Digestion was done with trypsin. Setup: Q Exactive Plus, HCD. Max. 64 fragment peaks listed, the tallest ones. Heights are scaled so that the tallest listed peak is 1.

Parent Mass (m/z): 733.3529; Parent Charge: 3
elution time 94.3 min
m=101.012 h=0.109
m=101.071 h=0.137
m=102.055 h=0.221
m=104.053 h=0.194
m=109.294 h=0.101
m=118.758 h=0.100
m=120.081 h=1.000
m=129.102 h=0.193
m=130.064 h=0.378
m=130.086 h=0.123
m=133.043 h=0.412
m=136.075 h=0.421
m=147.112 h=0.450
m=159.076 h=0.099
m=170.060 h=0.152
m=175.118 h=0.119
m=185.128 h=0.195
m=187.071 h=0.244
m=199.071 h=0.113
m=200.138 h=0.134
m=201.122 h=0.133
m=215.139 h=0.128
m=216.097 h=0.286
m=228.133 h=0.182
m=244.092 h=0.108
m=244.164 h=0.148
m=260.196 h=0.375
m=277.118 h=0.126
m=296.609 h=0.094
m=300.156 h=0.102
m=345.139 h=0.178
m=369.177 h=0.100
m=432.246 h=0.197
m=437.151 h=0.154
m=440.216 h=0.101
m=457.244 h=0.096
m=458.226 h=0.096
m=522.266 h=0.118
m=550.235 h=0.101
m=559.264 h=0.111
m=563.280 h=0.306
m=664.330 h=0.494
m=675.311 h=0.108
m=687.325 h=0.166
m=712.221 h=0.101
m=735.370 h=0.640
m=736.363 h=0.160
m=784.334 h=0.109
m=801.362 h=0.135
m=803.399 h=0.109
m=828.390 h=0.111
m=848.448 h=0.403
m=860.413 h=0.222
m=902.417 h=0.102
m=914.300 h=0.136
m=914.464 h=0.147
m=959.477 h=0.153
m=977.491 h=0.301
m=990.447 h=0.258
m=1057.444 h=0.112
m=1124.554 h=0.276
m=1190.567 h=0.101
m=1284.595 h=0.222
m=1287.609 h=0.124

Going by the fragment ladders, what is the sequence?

In neutral form, the 3+ precursor at m/z 733.3529 has a mass of 2197.037 Da.

y series read C-terminus first; origin at water plus a proton (19.018):
y1 147.112: +128.094 = K
y2 260.196: +113.084 = L/I
y4 432.246: +172.050 = tentatively D + G, order unknown
y5 563.280: +131.034 = M
y6 664.330: +101.050 = T
y7 735.370: +71.040 = A
y8 848.448: +113.078 = L/I
y9 977.491: +129.043 = E
y10 1124.554: +147.063 = F
y11 1284.595: +160.041 = C(+57.02)
Gap between the last y ion and the whole peptide (MH+): 913.45 = an open gap

b series read N-terminus first; origin at a proton (1.007):
b2 216.097: +215.090 = tentatively N + T, or Q + S, order unknown
b3 345.139: +129.042 = E
b5 559.264: +214.125 = tentatively L/I + T, order unknown
b6 687.325: +128.061 = Q
b7 801.362: +114.037 = N
b8 914.464: +113.102 = L/I

Result: <gap 215.090>E<gap 214.125>QNLC[Carbamidomethyl]FELATM<gap 172.050>LK, incomplete where a mass is shown. Any L could be I.

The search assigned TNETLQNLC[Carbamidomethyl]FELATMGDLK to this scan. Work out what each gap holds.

215.090: TN, 215.091 by calculation
214.125: TL, 214.132 by calculation
172.050: GD, 172.048 by calculation
Peptide mass: 2197.040 Da (calculated).

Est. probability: 98%
Interpreted peaks: 101.071 imm. Q, 102.055 imm. E, 104.053 imm. M, 120.081 imm. F, 129.102 y_1-H2O+, 130.086 y_1-NH3+, 133.043 imm. C(cam), 147.112 y_1+, 185.128 LA internal, 199.071 b_2-NH3+, 200.138 NL-CO internal, 215.139 TL internal, 216.097 b_2+, 228.133 NL internal, 244.092 NE internal, 260.196 y_2+, 277.118 FE internal, 345.139 b_3+, 432.246 y_4+, 559.264 b_5+, 563.280 y_5+, 664.330 y_6+, 687.325 b_6+, 735.370 y_7+, 784.334 b_7-NH3+, 801.362 b_7+, 848.448 y_8+, 914.464 b_8+, 959.477 y_9-H2O+, 977.491 y_9+, 1057.444 b_9-NH3+, 1124.554 y_10+, 1284.595 y_11+